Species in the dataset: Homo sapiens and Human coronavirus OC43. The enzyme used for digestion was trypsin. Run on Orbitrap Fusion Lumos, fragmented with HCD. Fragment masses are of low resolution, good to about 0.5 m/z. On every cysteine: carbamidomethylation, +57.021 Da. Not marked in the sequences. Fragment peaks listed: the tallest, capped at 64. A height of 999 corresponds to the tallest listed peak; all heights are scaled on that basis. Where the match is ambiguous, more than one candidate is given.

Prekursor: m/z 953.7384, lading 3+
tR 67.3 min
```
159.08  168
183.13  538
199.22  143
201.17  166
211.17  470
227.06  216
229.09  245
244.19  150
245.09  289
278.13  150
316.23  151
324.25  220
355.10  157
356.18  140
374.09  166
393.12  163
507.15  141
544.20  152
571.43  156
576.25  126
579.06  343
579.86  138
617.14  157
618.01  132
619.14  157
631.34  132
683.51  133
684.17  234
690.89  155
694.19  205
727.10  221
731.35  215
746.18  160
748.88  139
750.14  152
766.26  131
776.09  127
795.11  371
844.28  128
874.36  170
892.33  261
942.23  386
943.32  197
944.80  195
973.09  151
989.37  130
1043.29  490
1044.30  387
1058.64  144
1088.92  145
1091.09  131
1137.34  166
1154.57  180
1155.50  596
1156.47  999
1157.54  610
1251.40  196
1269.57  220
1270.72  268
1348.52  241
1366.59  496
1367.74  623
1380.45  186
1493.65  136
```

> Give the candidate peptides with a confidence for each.
1) EDEENQEDFDELPLLTFTDGEDMK - 99%

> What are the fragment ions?
| m/z | ion |
|---|---|
| 278.13 | y2 |
| 393.12 | y3 |
| 579.06 | y5 |
| 694.19 | y6 |
| 795.11 | y7 |
| 942.23 | y8 |
| 1043.29 | y9 |
| 1156.47 | y10 |
| 1269.57 | y11 |
| 1366.59 | y12 |
| 684.17 | y12++ |
| 245.09 | b2 |
| 374.09 | b3 |
| 617.14 | b5 |
| 874.36 | b7 |
| 989.37 | b8 |
| 1251.40 | b10 |
| 1380.45 | b11 |
| 1493.65 | b12 |
| 731.35 | y13-H2O++ |
| 227.06 | b2-H2O |
| 727.10 | b6-H2O |
| 579.86 | y5 isotope |
| 943.32 | y8 isotope |
| 1044.30 | y9 isotope |
| 1157.54 | y10 isotope |

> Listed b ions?
b2, b3, b5, b7, b8, b10, b11 and b12.